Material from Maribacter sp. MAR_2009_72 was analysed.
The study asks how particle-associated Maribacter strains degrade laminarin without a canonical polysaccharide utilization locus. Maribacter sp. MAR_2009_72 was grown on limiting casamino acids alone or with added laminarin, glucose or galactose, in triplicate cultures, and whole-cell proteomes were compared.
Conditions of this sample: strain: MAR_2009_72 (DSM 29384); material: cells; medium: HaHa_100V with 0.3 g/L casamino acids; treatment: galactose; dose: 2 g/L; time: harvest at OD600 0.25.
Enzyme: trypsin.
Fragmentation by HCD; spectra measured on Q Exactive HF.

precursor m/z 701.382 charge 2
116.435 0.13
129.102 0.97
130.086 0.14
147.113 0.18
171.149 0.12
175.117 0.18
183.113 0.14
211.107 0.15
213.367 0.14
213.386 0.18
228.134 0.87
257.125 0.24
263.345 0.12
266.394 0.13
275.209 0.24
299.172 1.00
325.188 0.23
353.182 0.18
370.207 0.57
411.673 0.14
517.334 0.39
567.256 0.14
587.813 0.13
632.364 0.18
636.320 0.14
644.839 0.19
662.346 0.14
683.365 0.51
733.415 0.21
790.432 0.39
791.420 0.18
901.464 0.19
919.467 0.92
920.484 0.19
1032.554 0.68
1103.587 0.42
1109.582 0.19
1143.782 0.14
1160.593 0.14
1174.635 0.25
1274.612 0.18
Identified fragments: 129.102: y1-H2O, 130.086: y1-NH3, 147.113: y1, 211.107: b2-NH3, 228.134: b2, 257.125: internal-NAA, 275.209: y2, 299.172: b3, 353.182: b4-NH3, 370.207: b4, 517.334: y4, 587.813: y11²⁺, 632.364: y5, 636.320: y12-NH3²⁺, 644.839: y12²⁺, 733.415: y6, 790.432: y7, 901.464: y8-H2O, 919.467: y8, 1032.554: y9, 1103.587: y10, 1174.635: y11
Interpretation: LNAAIEGTDLEKK
P(correct): 0.99
Modified residues: none | Chemical formula: C60H104N16O22 | Calculated mass: 1400.7511 Da | Observed mass: 1400.749 Da | Order not fixed by the main ion series: L10-E11